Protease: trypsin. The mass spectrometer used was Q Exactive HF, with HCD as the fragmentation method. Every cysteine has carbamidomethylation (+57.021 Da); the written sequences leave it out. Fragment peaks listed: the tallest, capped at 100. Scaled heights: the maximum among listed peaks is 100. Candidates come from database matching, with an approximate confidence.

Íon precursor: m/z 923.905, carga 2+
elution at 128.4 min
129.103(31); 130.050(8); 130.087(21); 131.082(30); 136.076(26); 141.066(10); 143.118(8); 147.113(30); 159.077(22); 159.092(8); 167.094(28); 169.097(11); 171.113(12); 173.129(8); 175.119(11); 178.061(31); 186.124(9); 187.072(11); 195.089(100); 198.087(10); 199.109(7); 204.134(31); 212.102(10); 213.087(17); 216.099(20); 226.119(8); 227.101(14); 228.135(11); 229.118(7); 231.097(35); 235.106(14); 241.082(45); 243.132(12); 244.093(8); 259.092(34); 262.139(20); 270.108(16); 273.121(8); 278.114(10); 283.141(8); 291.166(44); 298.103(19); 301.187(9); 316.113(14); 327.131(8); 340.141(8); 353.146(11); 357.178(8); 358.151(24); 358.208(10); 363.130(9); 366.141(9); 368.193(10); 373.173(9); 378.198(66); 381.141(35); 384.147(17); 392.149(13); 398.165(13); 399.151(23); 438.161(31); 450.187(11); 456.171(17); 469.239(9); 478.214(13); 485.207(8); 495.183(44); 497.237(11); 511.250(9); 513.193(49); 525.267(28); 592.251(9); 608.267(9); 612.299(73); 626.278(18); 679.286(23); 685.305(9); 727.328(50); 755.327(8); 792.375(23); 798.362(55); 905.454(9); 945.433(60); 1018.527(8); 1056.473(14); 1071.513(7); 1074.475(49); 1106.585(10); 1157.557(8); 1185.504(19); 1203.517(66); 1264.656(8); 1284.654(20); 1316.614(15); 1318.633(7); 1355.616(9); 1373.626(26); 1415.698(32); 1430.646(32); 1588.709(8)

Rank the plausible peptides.
1. EEGTGGLEEFADSFSSGK [0.99]

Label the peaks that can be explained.
129.103	y1-H2O
130.087	y1-NH3
131.082	int(GT-CO)
141.066	int(GT-H2O)
143.118	int(GL-CO)
147.113	y1
159.077	int(GT)
171.113	int(GL)
186.124	y2-H2O
187.072	int(EG)
198.087	int(GTG-H2O)
204.134	y2
216.099	int(GTG)
228.135	int(GGL)
231.097	a2
235.106	int(SF)
241.082	b2-H2O
243.132	int(LE)
259.092	b2
273.121	int(GTGG)
291.166	y3
298.103	b3-H2O
316.113	b3
357.178	int(GGLE)
378.198	y4
399.151	b4-H2O
456.171	b5-H2O
513.193	b6-H2O
525.267	y5
612.299	y6
626.278	b7-H2O
727.328	y7
755.327	b8-H2O
798.362	y8
945.433	y9
1056.473	y10-H2O
1074.475	y10
1185.504	y11-H2O
1203.517	y11
1355.616	y13-H2O
1373.626	y13
1430.646	y14
1588.709	y16

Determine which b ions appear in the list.
b2 and b3.